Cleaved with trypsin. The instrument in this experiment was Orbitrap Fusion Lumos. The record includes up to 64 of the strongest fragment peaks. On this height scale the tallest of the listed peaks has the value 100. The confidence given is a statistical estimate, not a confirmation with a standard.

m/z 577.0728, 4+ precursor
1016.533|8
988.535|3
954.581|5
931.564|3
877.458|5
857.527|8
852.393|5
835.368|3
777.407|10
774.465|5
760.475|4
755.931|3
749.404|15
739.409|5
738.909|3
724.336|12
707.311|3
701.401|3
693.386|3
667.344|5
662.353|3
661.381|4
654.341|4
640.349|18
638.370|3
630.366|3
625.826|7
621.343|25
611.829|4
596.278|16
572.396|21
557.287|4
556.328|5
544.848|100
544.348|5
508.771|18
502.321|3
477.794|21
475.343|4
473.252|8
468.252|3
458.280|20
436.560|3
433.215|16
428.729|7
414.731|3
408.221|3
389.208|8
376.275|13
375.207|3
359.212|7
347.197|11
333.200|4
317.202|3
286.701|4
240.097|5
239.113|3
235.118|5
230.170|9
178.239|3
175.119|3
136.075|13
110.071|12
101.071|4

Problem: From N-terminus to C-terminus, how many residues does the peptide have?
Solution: 18 amino acid residues.

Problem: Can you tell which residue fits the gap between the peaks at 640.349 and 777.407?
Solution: The observed gap, 137.058, agrees with the residue mass of histidine (H), 137.059.

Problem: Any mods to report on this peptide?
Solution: Yes. Present: a TMT 6/10/11-plex tag on the N-terminus and a TMT 6/10/11-plex tag on K18.

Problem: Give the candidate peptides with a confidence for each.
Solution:
1) [+229.1629]-SPPEHPAAPHTPPSTPVK[+229.1629] (0.99)

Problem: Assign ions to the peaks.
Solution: 110.071 -> immonium H | 230.170 -> whole tag | 286.701 -> y3++ | 317.202 -> b1 | 376.275 -> y1 | 389.208 -> b5++ | 428.729 -> b6-H2O++ | 473.252 -> b7++ | 475.343 -> y2 | 477.794 -> y7++ | 508.771 -> b8++ | 572.396 -> y3 | 625.826 -> b10++ | 640.349 -> b4 | 667.344 -> b11-H2O++ | 755.931 -> y13-H2O++ | 760.475 -> y5 | 777.407 -> b5 | 857.527 -> y6 | 954.581 -> y7 | 988.535 -> a8 | 1016.533 -> b8

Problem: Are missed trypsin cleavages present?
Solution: Missed sites: 0.